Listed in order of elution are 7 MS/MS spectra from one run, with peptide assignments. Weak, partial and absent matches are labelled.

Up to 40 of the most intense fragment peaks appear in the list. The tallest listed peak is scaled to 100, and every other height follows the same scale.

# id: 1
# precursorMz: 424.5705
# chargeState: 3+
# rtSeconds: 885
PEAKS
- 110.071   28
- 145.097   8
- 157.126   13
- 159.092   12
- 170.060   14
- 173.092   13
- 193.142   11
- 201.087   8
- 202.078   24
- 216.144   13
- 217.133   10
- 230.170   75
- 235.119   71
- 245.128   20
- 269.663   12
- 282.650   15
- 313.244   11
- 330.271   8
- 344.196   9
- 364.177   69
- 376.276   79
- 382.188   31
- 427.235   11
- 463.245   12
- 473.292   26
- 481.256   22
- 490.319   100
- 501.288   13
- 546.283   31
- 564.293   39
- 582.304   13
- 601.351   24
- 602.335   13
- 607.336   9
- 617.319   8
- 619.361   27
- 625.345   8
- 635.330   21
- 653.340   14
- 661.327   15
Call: HPFVTAENK(+229.16), confident
PTMs: a TMT 6/10/11-plex tag on K9; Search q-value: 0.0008; Precursor neutral mass: 1270.690 Da
Fragment assignments: 490.319 [y2]; 376.276 [y1]; 230.170 [intact tag]; 235.119 [b2]; 364.177 [b3-H2O]; 564.293 [b5-H2O]; 382.188 [b3]; 110.071 [imm. H]; 619.361 [y3]; 473.292 [y2-NH3]; 601.351 [y3-H2O]; 481.256 [b4]; 635.330 [b6-H2O]; 245.128 [PF internal]; 282.650 [b5-H2O^2+]; 653.340 [b6]; 602.335 [y3-NH3]; 582.304 [b5]; 173.092 [TA internal]; 463.245 [b4-H2O]; 217.133 [PF-CO internal]; 344.196 [PFV internal]; 625.345 [a6]; 201.087 [AE internal]; 145.097 [TA-CO internal]

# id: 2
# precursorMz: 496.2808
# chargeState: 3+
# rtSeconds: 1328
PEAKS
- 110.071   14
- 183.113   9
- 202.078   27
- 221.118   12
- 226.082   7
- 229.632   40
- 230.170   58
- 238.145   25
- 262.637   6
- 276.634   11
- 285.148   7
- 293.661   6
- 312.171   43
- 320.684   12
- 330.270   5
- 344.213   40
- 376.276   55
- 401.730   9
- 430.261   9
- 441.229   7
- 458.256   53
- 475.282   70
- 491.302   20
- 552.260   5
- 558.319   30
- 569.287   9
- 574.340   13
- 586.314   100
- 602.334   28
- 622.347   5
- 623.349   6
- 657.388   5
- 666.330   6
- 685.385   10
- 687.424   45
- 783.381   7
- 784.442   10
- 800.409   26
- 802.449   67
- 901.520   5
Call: (+229.16)-NNQVDLT(-18.01)DK(+229.16), probable
PTMs: a TMT 6/10/11-plex tag on the N-terminus, dehydration on T7 and a TMT 6/10/11-plex tag on K9; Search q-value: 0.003; Precursor neutral mass: 1485.821 Da
Fragment assignments: 586.314 [b3]; 802.449 [y5]; 230.170 [intact tag]; 376.276 [y1]; 458.256 [b2]; 687.424 [y4]; 344.213 [b1]; 558.319 [a3]; 800.409 [b5]; 491.302 [y2]; 574.340 [y3]; 685.385 [b4]; 784.442 [y5-H2O]; 430.261 [a2]; 401.730 [y5^2+]; 569.287 [b3-NH3]; 783.381 [b5-NH3]; 441.229 [b2-NH3]; 901.520 [y6]; 657.388 [a4]

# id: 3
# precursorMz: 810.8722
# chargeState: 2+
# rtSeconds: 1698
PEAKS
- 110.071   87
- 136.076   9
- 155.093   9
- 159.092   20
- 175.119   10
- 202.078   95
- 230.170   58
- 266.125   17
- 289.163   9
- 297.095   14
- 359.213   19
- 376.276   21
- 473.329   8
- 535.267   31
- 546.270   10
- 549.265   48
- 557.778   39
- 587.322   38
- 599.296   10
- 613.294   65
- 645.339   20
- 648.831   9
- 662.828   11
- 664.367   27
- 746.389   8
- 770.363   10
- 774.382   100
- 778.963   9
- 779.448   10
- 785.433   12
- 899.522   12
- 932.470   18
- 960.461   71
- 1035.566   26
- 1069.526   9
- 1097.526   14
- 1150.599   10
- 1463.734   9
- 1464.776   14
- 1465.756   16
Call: (+229.16)-DNSVEWHQVM(+15.99)M, confident
PTMs: a TMT 6/10/11-plex tag on the N-terminus and oxidation on M10; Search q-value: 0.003; Precursor neutral mass: 1619.730 Da
Fragment assignments: 774.382 [b5]; 110.071 [imm. H]; 960.461 [b6]; 613.294 [b8^2+]; 230.170 [intact tag]; 549.265 [b7^2+]; 159.092 [imm. W]; 645.339 [b4]; 932.470 [a6]; 266.125 [HQ internal]; 1097.526 [b7]; 297.095 [y2]; 662.828 [b9^2+]; 546.270 [b3]; 1069.526 [a7]; 746.389 [a5]

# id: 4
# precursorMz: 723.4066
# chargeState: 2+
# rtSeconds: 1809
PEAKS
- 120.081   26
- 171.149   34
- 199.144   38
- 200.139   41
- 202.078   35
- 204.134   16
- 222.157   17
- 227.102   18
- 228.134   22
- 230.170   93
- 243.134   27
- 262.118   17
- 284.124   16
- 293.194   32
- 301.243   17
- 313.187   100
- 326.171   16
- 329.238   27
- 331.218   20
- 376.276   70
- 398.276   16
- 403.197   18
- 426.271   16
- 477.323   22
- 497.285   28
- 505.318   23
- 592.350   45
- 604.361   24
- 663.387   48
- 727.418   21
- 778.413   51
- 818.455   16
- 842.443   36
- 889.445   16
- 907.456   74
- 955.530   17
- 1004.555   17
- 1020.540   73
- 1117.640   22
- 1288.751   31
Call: VVNILEDASEK(+229.16), confident
PTMs: a TMT 6/10/11-plex tag on K11; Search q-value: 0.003; Precursor neutral mass: 1444.799 Da
Fragment assignments: 313.187 [b3]; 230.170 [intact tag]; 907.456 [y6]; 1020.540 [y7]; 376.276 [y1]; 778.413 [y5]; 663.387 [y4]; 592.350 [y3]; 200.139 [NI-CO internal]; 199.144 [b2]; 171.149 [a2]; 243.134 [LE internal]; 505.318 [y2]; 228.134 [NI internal]; 398.276 [a4]; 426.271 [b4]; 889.445 [y6-H2O]

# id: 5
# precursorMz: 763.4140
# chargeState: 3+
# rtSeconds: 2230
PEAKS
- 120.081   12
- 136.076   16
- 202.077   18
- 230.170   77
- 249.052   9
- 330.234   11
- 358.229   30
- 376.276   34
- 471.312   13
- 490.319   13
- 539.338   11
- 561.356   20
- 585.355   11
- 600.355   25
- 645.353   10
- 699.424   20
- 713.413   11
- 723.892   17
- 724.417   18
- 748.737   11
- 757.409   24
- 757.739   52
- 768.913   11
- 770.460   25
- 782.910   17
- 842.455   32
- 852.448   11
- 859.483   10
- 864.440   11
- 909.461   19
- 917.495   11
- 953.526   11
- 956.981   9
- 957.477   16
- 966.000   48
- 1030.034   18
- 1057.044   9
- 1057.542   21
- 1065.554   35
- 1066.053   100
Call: (+229.16)-QLNQELASLSTQYANK(+229.16), carrying a sodium ion in place of a proton (+21.982 Da) at an undetermined site, probable
Precursor neutral mass: 2287.220 Da
Fragment assignments: 230.170 [intact tag]; 757.739 [parent-NH3^3+]; 966.000 [y15^2+]; 376.276 [y1]; 358.229 [b1]; 757.409 [parent-H2O^3+]; 561.356 [y3]; 909.461 [y14^2+]; 724.417 [y4]; 136.076 [imm. Y]; 471.312 [b2]; 490.319 [y2]; 585.355 [b3]; 713.413 [b4]; 330.234 [a1]; 953.526 [y6]; 852.448 [y13^2+]; 864.440 [b5]

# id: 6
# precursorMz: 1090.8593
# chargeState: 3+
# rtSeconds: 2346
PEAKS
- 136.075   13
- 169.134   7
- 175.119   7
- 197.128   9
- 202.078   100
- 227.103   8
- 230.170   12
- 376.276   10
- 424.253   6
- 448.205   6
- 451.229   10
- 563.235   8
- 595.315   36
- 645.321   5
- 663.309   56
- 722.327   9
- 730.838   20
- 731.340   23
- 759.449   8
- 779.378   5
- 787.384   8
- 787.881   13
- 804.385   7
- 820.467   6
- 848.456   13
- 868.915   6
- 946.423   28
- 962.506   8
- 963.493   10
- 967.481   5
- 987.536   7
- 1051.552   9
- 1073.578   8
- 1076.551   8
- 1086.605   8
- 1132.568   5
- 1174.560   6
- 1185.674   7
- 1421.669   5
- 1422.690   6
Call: (+229.16)-GHGNPGVNGGPN(+0.98)GDLYITFNIPADPDFER, likely / (+229.16)-GHGNPGVN(+0.98)GGPNGDLYITFNIPADPDFER, unlikely
Same sequence; the site is what is uncertain.
Precursor neutral mass: 3269.556 Da
Fragment assignments, assuming the first: 663.309 [y5]; 595.315 [b4]; 946.423 [y8]; 731.340 [b14^2+ isotope]; 730.838 [b14^2+]; 848.456 [b7]; 136.075 [imm. Y]; 787.881 [b15^2+ isotope]; 230.170 [intact tag]; 451.229 [y3]; 722.327 [b14-NH3^2+]; 1076.551 [b10]; 962.506 [b8]; 787.384 [b15^2+]; 175.119 [y1]; 868.915 [b16^2+]; 424.253 [b2]; 820.467 [a7]; 1421.669 [y12]

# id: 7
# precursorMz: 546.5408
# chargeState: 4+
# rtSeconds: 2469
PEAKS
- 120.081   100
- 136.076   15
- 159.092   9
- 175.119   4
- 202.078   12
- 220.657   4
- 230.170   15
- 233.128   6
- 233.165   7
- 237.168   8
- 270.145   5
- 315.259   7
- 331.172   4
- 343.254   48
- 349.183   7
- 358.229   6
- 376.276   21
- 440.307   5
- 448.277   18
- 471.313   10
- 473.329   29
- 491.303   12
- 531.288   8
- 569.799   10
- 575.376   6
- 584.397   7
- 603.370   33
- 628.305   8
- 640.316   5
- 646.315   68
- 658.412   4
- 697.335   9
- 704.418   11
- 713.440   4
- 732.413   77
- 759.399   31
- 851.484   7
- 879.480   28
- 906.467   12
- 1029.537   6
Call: (+229.16)-FAPLNSWPDNVSLDK(+229.16) with a sodium ion in place of a proton (+21.982 Da) (unlocalised), possible
Precursor neutral mass: 2182.134 Da
Fragment assignments: 120.081 [imm. F]; 376.276 [y1]; 448.277 [b2]; 230.170 [intact tag]; 491.303 [y2]; 569.799 [y8^2+]; 159.092 [imm. W]; 658.412 [b4]

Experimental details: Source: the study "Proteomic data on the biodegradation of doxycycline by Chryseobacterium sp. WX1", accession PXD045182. The sample was taken from Chryseobacterium sp. P567. Recorded for this sample: strain: WX1; material: cells; time: 24 h; medium: doxycycline degradation medium. The protease here was trypsin. MS instrument: Orbitrap Exploris 480 | fragmentation: HCD.